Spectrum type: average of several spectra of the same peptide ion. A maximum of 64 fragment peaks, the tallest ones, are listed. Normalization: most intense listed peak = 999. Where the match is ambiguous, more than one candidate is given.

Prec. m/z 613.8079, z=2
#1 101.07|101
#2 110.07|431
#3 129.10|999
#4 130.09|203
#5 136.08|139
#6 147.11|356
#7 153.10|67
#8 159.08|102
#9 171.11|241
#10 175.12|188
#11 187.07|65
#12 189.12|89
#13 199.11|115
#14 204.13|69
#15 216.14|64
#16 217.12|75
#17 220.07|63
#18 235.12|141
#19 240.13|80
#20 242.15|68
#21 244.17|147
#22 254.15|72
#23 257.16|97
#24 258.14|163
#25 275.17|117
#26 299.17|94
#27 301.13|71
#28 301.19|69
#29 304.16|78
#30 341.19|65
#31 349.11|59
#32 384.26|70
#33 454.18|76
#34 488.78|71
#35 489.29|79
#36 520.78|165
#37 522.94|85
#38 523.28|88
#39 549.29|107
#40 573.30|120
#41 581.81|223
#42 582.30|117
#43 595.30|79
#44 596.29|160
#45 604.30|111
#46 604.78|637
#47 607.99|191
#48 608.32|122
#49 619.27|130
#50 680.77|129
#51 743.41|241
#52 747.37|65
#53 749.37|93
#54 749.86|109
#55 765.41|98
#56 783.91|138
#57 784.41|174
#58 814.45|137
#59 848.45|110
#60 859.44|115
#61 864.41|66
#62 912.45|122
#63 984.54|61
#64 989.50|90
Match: GEKM(ox)EFTIQK, probability 99%
Mods: oxidation on M4
Formula: C53H87N13O18S
Monoisotopic mass: 1225.6013 Da
Protein's organism: Escherichia coli
Order not fixed by the main ion series: G1-E2, E5-I8
Peak annotations:
imm. Q 101.07
y1-H2O 129.10
y1-NH3 130.09
y1 147.11
a2 159.08
b2 187.07
y2-H2O 257.16
y2-NH3 258.14
y2 275.17
y8-CH4SO 2+ 488.78
y8 2+ 520.78
parent-CH4SO 2+ 581.81
y6 765.41
y7-CH4SO 848.45
y7 912.45

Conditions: Sample origin: Escherichia coli. Spectra were acquired by HCD fragmentation.